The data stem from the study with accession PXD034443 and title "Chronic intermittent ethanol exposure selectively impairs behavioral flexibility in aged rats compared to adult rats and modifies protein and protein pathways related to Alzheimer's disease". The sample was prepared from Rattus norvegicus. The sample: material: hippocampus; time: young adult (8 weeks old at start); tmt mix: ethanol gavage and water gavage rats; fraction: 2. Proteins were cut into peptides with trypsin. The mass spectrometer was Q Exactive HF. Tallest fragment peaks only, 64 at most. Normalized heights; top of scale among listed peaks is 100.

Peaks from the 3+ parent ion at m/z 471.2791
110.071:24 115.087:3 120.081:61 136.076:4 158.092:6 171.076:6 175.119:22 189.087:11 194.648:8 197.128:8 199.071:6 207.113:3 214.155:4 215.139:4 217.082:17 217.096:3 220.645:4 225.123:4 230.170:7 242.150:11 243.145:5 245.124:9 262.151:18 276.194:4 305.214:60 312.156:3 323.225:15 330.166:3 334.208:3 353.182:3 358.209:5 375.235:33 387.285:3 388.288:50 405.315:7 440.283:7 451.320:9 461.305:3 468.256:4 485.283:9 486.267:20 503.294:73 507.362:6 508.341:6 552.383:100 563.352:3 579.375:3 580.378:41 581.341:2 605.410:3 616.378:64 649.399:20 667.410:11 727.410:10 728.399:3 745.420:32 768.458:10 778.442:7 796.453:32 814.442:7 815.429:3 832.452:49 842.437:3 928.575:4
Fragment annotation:
m/z 552.383: a2
m/z 503.294: y4
m/z 616.378: y5
m/z 120.081: immonium F
m/z 305.214: whole tag
m/z 832.452: y7
m/z 580.378: b2
m/z 375.235: y3
m/z 745.420: y6
m/z 796.453: b4
m/z 175.119: y1
m/z 486.267: y4-NH3
m/z 649.399: b3-H2O
m/z 262.151: y2
m/z 217.082: int SE
m/z 667.410: b3
m/z 189.087: int SE-CO
m/z 242.150: int IQ
m/z 768.458: a4
m/z 727.410: y6-H2O
m/z 485.283: y4-H2O
m/z 245.124: y2-NH3
m/z 778.442: b4-H2O
m/z 405.315: a1
m/z 814.442: y7-H2O
m/z 199.071: int SE-H2O
m/z 158.092: y1-NH3
m/z 243.145: y4-H2O^2
m/z 358.209: y3-NH3
m/z 214.155: int IQ-CO
m/z 563.352: b2-NH3
m/z 334.208: b3^2
m/z 312.156: int SEI-H2O
m/z 330.166: int SEI
m/z 728.399: y6-NH3
m/z 815.429: y7-NH3
Candidate peptides:
  K(tmtpro)FSEIQLSR, probability 98%
Modified residues: a TMTpro tag on K1 | Calculated mass: 1410.8156 Da | Matched intensity: 79% | Cleavages seen: 7 of 8 | From protein: Monofunctional C1-tetrahydrofolate synthase, mitochondrial (Mthfd1l, B2GUZ3) | Residues: 530-538 | Species: Rattus norvegicus | Order not fixed by the main ion series: K1-F2